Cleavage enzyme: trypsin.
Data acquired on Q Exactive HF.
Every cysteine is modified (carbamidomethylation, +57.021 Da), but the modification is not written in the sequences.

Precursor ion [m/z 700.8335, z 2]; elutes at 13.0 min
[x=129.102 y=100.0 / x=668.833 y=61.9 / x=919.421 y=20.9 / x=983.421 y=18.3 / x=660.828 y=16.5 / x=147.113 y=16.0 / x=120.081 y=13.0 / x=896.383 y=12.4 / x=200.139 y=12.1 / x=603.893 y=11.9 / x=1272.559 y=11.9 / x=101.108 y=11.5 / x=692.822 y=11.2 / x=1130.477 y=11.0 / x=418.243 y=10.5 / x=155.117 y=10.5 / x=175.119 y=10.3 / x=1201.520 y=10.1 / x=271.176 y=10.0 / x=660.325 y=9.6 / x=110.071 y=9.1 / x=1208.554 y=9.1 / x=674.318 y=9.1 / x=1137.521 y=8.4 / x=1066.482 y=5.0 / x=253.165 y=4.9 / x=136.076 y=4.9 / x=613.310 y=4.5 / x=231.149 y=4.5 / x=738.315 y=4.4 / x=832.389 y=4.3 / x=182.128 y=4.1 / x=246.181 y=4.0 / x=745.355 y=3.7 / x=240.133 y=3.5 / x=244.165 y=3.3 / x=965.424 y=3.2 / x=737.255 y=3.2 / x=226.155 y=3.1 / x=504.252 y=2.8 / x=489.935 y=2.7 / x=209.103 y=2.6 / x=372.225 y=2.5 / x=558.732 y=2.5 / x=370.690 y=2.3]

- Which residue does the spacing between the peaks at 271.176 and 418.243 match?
  It works out to 147.067, which fits phenylalanine (F) (residue mass 147.068).

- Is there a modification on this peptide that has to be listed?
  Yes, list oxidation on M9.

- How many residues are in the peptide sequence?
  Residue count: 15.

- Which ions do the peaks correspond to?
  m/z 101.108: a1+
m/z 120.081: immonium F
m/z 175.119: y1+
m/z 182.128: b2-H2O+
m/z 200.139: b2+
m/z 253.165: b3-H2O+
m/z 271.176: b3+
m/z 418.243: b4+
m/z 504.252: y6+
m/z 668.833: precursor-CH4SO++
m/z 674.318: y8-CH4SO+
m/z 738.315: y8+
m/z 745.355: y9-CH4SO+
m/z 832.389: y10-CH4SO+
m/z 896.383: y10+
m/z 919.421: y11-CH4SO+
m/z 983.421: y11+
m/z 1066.482: y12-CH4SO+
m/z 1130.477: y12+
m/z 1137.521: y13-CH4SO+
m/z 1201.520: y13+
m/z 1208.554: y14-CH4SO+
m/z 1272.559: y14+

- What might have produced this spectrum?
  KAAFSSASM[Oxidation]SGGAGR (firm)

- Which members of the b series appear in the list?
  b2, b3 and b4.

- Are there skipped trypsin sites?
  1 (after K1).

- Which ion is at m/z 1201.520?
  At m/z 1201.520 the ion is y13+, which denotes the last 13 residues (AFSSASMSGGAGR), charge 1+.